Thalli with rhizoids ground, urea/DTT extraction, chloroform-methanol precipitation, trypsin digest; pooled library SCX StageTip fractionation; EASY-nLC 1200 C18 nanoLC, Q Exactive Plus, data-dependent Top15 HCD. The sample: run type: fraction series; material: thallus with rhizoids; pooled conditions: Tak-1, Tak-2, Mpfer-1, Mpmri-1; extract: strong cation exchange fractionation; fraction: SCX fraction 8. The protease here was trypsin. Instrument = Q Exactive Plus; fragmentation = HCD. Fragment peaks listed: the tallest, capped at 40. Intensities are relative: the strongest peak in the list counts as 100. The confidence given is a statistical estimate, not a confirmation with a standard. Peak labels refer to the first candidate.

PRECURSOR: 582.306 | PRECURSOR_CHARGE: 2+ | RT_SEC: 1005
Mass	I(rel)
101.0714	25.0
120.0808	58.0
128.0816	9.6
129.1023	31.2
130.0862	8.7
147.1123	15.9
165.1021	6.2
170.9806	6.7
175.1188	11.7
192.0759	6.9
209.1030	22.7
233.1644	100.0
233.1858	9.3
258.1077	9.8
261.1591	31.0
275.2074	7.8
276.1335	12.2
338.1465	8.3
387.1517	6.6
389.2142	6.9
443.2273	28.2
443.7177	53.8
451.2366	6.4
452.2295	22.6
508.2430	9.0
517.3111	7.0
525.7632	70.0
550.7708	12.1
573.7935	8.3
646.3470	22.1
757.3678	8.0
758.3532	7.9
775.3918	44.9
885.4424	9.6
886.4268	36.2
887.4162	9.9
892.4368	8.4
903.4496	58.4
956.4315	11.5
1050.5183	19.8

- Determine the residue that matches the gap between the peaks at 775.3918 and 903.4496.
  The step is 128.0578; glutamine (Q) has residue mass 128.0586 and matches it.

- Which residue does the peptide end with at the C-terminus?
  Residue: lysine (K).

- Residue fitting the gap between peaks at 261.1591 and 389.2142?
  The gap equals 128.0551 and corresponds to glutamine (Q), which has a residue mass of 128.0586.

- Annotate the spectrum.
  y1 +K	147.11
y2 +K	275.21
y4 +QN	517.31
y5 +E	646.35
y6 +E	775.39
y7 +Q	903.45
y7++	452.23
y8 +F	1050.52
y8++	525.76
b2 +LF	261.16
b3 +Q	389.21
y1-H2O	129.10
y1-NH3	130.09
y7-H2O	885.44
y7-NH3	886.43
y7-H2O++	443.23
y7-NH3++	443.72
a2	233.16
precursor-NH3++	573.79
int QE	258.11
int FQ	276.13
int QEE	387.15
Q immonium	101.07
F immonium	120.08

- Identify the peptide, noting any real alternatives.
  LFQEEQNKK
How sure: very high
Could also be: none found

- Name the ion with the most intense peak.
  Peak m/z 233.1644 -> a2: the first 2 residues (LF), charge 1+, minus CO.